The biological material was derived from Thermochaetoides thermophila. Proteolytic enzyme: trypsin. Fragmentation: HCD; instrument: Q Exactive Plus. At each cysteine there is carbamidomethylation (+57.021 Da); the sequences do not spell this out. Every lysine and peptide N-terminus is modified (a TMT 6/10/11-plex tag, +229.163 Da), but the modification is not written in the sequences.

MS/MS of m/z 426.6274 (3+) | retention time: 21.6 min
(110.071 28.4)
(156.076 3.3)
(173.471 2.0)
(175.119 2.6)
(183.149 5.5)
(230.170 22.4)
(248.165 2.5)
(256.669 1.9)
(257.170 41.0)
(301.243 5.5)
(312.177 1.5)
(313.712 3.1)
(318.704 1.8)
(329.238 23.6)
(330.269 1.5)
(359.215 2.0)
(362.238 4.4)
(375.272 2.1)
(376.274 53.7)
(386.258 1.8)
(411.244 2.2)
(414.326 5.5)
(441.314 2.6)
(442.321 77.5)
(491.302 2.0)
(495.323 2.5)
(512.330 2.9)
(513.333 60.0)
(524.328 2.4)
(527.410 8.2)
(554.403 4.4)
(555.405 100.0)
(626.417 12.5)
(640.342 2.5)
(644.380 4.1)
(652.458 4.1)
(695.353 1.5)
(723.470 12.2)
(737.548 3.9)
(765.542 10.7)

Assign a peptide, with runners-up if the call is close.
VLIPLHK
P(correct): 0.99

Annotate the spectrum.
* 555.405 = b3
* 442.321 = b2
* 513.333 = y2
* 376.274 = y1
* 257.170 = y2(2+)
* 110.071 = H immonium
* 329.238 = b1
* 230.170 = cleaved tag
* 626.417 = y3
* 723.470 = y4
* 765.542 = b5
* 527.410 = a3
* 414.326 = a2
* 301.243 = a1
* 362.238 = y4(2+)
* 652.458 = b4
* 737.548 = a5
* 313.712 = y3(2+)
* 495.323 = y2-18

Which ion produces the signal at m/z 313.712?
m/z: 313.712 | Ion: y3(2+) | Description: the last 3 residues (LHK), charge 2+

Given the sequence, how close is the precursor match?
Taking 426.6285 as the calculated m/z, the error equals -2.6 ppm.

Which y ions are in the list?
y1, y2, y3 and y4.